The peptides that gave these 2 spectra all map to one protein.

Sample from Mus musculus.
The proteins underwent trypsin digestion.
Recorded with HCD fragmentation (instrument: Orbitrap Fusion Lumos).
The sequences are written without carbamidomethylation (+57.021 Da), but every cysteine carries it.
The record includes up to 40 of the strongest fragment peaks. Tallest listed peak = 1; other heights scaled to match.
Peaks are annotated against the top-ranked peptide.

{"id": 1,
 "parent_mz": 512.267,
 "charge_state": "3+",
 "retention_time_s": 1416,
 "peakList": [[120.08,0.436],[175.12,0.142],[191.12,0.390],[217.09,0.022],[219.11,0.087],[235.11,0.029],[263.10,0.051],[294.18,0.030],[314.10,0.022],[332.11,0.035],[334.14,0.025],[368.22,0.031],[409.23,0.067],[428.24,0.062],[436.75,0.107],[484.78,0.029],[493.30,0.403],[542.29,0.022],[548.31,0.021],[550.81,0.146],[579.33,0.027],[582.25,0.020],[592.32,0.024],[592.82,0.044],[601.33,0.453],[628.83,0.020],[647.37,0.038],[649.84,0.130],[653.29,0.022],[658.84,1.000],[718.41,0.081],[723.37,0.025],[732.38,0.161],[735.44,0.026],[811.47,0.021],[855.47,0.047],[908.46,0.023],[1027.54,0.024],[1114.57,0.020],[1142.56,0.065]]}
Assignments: y1 at 175.12 | y3 at 409.23 | y6 at 735.44 | y6++ at 368.22 | y7++ at 436.75 | y8++ at 493.30 | y9++ at 550.81 | y10++ at 601.33 | y11++ at 658.84 | y12++ at 732.38 | b2 at 219.11 | b3 at 334.14 | y4-NH3 at 548.31 | y5-NH3 at 647.37 | y6-NH3 at 718.41 | y7-NH3 at 855.47 | y7-NH3++ at 428.24 | y8-NH3++ at 484.78 | y9-NH3++ at 542.29 | y10-H2O++ at 592.32 | y10-NH3++ at 592.82 | y11-H2O++ at 649.84 | y12-H2O++ at 723.37 | a2 at 191.12 | int. FD-CO at 235.11 | int. FD at 263.10 | int. DTD-H2O at 314.10 | int. DTD at 332.11 | imm F at 120.08
Assignment: AFDTDIHAVRPHR - 0.99

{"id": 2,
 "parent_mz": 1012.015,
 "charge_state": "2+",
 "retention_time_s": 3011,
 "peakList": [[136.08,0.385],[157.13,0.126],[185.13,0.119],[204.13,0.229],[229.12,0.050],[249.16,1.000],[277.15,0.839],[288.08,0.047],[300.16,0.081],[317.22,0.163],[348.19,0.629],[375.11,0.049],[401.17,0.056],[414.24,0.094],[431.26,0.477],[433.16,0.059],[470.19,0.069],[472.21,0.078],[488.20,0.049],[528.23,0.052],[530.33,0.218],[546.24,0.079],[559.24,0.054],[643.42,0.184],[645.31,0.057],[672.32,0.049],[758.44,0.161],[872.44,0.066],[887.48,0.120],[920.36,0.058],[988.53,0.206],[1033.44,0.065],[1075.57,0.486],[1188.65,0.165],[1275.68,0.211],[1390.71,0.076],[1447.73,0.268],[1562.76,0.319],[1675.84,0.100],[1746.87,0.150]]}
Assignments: y2 at 204.13 | y3 at 317.22 | y4 at 431.26 | y5 at 530.33 | y6 at 643.42 | y7 at 758.44 | y8 at 887.48 | y9 at 988.53 | y10 at 1075.57 | y11 at 1188.65 | y12 at 1275.68 | y13 at 1390.71 | y14 at 1447.73 | y15 at 1562.76 | y16 at 1675.84 | y17 at 1746.87 | b2 at 277.15 | b3 at 348.19 | y4-NH3 at 414.24 | a2 at 249.16 | int. IA-CO at 157.13 | int. IA at 185.13 | int. LD at 229.12 | int. DGD at 288.08 | int. ALD at 300.16 | int. DGDS at 375.11 | int. LDGD at 401.17 | int. STED at 433.16 | imm Y at 136.08
Assignment: YIALDGDSLSTEDLVNLGK - 0.99

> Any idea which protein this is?
Histidine ammonia-lyase (Hal, P35492).

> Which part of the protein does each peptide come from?
YIALDGDSLSTEDLVNLGK (113-131), AFDTDIHAVRPHR (347-359).

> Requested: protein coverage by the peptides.
32 out of 657 residues (5%).